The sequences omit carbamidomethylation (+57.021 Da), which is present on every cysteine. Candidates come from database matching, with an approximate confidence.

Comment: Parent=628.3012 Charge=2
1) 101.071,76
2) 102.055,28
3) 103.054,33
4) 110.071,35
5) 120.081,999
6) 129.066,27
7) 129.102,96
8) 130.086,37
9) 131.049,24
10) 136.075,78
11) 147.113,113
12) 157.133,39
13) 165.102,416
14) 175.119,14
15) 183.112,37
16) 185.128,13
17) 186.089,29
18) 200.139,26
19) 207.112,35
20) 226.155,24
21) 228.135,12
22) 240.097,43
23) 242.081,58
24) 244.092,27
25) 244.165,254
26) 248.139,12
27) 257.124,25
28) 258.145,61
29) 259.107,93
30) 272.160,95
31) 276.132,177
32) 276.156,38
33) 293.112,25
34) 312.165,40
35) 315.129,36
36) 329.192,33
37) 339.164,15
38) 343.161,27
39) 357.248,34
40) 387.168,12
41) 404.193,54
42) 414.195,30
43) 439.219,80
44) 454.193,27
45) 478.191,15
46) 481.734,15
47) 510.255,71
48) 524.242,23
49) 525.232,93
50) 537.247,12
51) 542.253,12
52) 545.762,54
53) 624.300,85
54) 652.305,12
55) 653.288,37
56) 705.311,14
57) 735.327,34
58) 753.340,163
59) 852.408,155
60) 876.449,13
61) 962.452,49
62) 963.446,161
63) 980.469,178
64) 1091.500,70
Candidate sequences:
1) FQQVENAYEK [99%]
PTMs: none | Elemental formula: C56H82N14O19 | Matched intensity: 66% | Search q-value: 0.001 | Taxon: Bacillus amyloliquefaciens | Observed mass: 1254.588 Da | Termini: one end was not made by the enzyme | Stretches of unproven order: F1-Q2
Explained peaks:
1) 101.071,76 imm. Q
2) 102.055,28 imm. E
3) 103.054,33 n/a
4) 110.071,35 n/a
5) 120.081,999 imm. F
6) 129.066,27 n/a
7) 129.102,96 y1-18
8) 130.086,37 y1-17
9) 131.049,24 n/a
10) 136.075,78 imm. Y
11) 147.113,113 y1
12) 157.133,39 n/a
13) 165.102,416 n/a
14) 175.119,14 n/a
15) 183.112,37 n/a
16) 185.128,13 n/a
17) 186.089,29 int NA
18) 200.139,26 int QV-28
19) 207.112,35 n/a
20) 226.155,24 n/a
21) 228.135,12 int QV
22) 240.097,43 n/a
23) 242.081,58 n/a
24) 244.092,27 int EN
25) 244.165,254 n/a
26) 248.139,12 a2
27) 257.124,25 int QQ
28) 258.145,61 y2-18
29) 259.107,93 b2-17
30) 272.160,95 n/a
31) 276.132,177 b2
32) 276.156,38 y2
33) 293.112,25 int YE
34) 312.165,40 n/a
35) 315.129,36 int ENA
36) 329.192,33 n/a
37) 339.164,15 n/a
38) 343.161,27 int VEN
39) 357.248,34 n/a
40) 387.168,12 b3-17
41) 404.193,54 b3
42) 414.195,30 int VENA
43) 439.219,80 y3
44) 454.193,27 n/a
45) 478.191,15 int ENAY
46) 481.734,15 y8-18^2+
47) 510.255,71 y4
48) 524.242,23 n/a
49) 525.232,93 n/a
50) 537.247,12 n/a
51) 542.253,12 n/a
52) 545.762,54 y9-18^2+
53) 624.300,85 y5
54) 652.305,12 n/a
55) 653.288,37 n/a
56) 705.311,14 n/a
57) 735.327,34 y6-18
58) 753.340,163 y6
59) 852.408,155 y7
60) 876.449,13 n/a
61) 962.452,49 n/a
62) 963.446,161 y8-17
63) 980.469,178 y8
64) 1091.500,70 n/a

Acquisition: Biological source: Bacillus amyloliquefaciens. Protease for the digest: trypsin. Acquired on Q Exactive.